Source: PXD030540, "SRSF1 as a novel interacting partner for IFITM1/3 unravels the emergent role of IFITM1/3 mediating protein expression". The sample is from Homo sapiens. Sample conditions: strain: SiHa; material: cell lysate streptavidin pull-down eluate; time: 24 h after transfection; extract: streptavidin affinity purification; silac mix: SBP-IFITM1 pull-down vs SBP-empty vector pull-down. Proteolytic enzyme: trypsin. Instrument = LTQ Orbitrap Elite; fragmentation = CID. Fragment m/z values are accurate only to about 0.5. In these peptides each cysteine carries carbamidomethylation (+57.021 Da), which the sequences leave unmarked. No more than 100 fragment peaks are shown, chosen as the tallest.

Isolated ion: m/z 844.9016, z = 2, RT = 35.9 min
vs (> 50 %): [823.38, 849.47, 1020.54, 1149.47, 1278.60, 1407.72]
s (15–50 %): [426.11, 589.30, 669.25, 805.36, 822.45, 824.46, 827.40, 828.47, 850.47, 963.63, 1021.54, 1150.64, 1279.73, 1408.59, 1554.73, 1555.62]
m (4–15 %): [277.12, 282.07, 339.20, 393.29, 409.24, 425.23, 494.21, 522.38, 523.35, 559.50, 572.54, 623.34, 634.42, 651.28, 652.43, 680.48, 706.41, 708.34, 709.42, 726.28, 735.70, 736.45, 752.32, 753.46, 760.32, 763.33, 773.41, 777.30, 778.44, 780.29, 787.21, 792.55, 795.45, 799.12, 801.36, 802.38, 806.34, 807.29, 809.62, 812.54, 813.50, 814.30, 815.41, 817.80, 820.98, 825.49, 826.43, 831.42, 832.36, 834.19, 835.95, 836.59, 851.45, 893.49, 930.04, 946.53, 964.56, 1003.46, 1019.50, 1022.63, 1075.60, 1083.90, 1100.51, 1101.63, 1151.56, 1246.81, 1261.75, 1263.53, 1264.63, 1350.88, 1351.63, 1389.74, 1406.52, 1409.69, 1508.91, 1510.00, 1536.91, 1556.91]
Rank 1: K[Label:13C(6)]FEEEGNPYYSSAR[Label:13C(6)] (firm, 99%)
PTMs: a heavy SILAC label on K1 and a heavy SILAC label on R14 | Molecular formula: C62[13C]12H105N19O26 | Theoretical neutral mass: 1687.7881 Da | Error: +0.3 ppm | Bond coverage: 11 of 13 | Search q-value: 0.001 | Protein: Methylcrotonoyl-CoA carboxylase beta chain, mitochondrial (MCCC2, Q9HCC0) | Protein positions: 512-525 | Neutral mass: 1687.789 Da | Residues the ladder does not order: S12-R14
Ions assigned: 1020.54 = y9 | 1149.47 = y10 | 849.47 = y7 | 823.38 = b7-NH3 | 1407.72 = y12 | 1278.60 = y11 | 1021.54 = y9 isotope | 1554.73 = y13 | 963.63 = y8 | 589.30 = y5 | 1408.59 = y12 isotope | 850.47 = y7 isotope | 1555.62 = y13 isotope | 426.11 = y4 | 669.25 = b5 | 822.45 = b7-H2O | 1279.73 = y11 isotope | 824.46 = b7-NH3 isotope | 1150.64 = y10 isotope | 651.28 = b5-H2O | 964.56 = y8 isotope | 1263.53 = b10 | 726.28 = b6 | 752.32 = y6 | 393.29 = b3-H2O | 832.36 = y7-NH3 | 339.20 = y3 | 1264.63 = b10 isotope | 1100.51 = b9 | 831.42 = y7-H2O | 409.24 = y4-NH3 | 1389.74 = y12-H2O | 708.34 = b6-H2O | 522.38 = b4-H2O | 1101.63 = b9 isotope | 1003.46 = y9-NH3 | 282.07 = b2 | 946.53 = y8-NH3 | 425.23 = y7^2 | 835.95 = p-H2O^2